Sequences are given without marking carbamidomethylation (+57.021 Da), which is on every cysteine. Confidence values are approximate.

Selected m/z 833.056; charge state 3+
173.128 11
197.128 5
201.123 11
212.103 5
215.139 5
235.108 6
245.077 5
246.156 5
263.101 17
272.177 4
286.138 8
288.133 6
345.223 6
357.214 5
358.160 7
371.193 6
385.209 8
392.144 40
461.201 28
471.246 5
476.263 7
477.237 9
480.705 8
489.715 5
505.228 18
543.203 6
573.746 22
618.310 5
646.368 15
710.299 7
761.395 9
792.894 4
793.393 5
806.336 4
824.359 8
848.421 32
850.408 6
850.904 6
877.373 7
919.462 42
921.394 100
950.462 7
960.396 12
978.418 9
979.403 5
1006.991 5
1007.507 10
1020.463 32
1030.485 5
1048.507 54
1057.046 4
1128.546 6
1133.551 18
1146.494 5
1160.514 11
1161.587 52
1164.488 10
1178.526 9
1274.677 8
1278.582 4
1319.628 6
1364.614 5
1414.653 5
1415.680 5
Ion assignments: 173.128 is a2; 201.123 is b2; 286.138 is int TPS; 357.214 is a4; 385.209 is b4; 461.201 is y8^2+; 543.203 is int PNSED; 710.299 is y6; 806.336 is y7-H2O; 921.394 is y8; 1020.463 is y9; 1133.551 is y10; 1160.514 is b12-H2O; 1178.526 is b12; 1319.628 is y11; 1364.614 is b13
Best candidate: VTPSDSSGFQATWIVPNSEDMTK
Match confidence: 0.90
Molecular formula: C108H165N27O39S
Monoisotopic mass: 2496.1479 Da
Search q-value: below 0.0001
Observed mass: 2496.146 Da
Order not shown by the fragments: V1-T2, P3-S4, D5-T12, P16-N17, S18-K23
Probable co-eluting peptide: FDEILEASDGIMVAR/2 at m/z 833.41, with 246.156 is y2; 263.101 is b2; 345.223 is y3; 392.144 is b3; 476.263 is y4; 505.228 is b4; 618.310 is b5; 646.368 is y6; 761.395 is y7; 848.421 is y8; 919.462 is y9; 1048.507 is y10; 1161.587 is y11; 1274.677 is y12

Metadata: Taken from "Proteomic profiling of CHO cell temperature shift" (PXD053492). The sample was taken from Cricetulus griseus. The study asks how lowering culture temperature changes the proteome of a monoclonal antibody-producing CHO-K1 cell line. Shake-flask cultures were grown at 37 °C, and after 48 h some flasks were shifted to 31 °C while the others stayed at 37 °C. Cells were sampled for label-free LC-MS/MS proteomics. Sample details: strain: CHO-K1 (monoclonal antibody producing); material: cells; medium: SFM-II; treatment: temperature shift to 31 °C. The proteins underwent trypsin digestion. Instrument and fragmentation method: Orbitrap Eclipse, HCD.